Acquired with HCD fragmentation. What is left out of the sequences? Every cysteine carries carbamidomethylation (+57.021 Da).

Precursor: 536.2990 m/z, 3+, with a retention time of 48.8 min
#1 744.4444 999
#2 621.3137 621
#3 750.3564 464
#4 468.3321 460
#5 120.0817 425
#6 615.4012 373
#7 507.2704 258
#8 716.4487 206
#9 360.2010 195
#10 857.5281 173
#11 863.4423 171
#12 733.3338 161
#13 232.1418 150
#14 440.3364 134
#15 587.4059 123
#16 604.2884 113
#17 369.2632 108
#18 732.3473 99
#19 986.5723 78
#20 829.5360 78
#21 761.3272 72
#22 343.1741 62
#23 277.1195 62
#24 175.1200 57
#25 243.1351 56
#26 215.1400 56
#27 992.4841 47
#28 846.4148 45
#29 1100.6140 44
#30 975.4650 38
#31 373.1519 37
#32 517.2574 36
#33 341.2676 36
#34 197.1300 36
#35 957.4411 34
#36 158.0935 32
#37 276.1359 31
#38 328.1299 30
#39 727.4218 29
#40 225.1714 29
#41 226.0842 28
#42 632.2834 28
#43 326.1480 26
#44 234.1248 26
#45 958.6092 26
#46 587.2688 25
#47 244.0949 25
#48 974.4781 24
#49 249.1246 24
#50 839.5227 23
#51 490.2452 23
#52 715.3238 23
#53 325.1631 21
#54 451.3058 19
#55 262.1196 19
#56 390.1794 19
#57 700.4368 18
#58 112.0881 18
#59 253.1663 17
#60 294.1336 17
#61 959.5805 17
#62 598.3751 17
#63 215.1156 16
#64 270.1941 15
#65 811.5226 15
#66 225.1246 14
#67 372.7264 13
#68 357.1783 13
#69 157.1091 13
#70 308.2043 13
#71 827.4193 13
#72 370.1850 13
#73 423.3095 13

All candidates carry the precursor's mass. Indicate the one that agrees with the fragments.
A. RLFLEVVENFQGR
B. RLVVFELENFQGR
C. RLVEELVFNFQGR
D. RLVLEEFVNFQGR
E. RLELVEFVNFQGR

Which one? B, RLVVFELENFQGR. The number of matched b and y ions is 10 for A, 18 for B, 9 for C, 9 for D and 8 for E.

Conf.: 0.99
Identified fragments:
112.0881 imm. R-NH3
120.0817 imm. F
157.1091 y1-H2O
158.0935 y1-NH3
175.1200 y1
215.1156 y2-NH3
215.1400 int(EL-CO)
225.1246 int(EL-H2O)
226.0842 int(EN-H2O)
232.1418 y2
234.1248 int(NF-CO)
243.1351 int(EL)
244.0949 int(EN)
249.1246 int(FE-CO)
253.1663 b2-NH3
262.1196 int(NF)
270.1941 b2
276.1359 int(FQ)
277.1195 int(FE)
308.2043 b5++
341.2676 a3
343.1741 y3-NH3
357.1783 int(LEN)
360.2010 y3
369.2632 b3
372.7264 b6++
390.1794 int(NFQ)
440.3364 a4
451.3058 b4-NH3
468.3321 b4
490.2452 y4-NH3
507.2704 y4
587.4059 a5
598.3751 b5-NH3
604.2884 y5-NH3
615.4012 b5
621.3137 y5
716.4487 a6
727.4218 b6-NH3
732.3473 y6-H2O
733.3338 y6-NH3
744.4444 b6
750.3564 y6
829.5360 a7
839.5227 b7-H2O
846.4148 y7-NH3
857.5281 b7
863.4423 y7
974.4781 y8-H2O
975.4650 y8-NH3
986.5723 b8
992.4841 y8
1100.6140 b9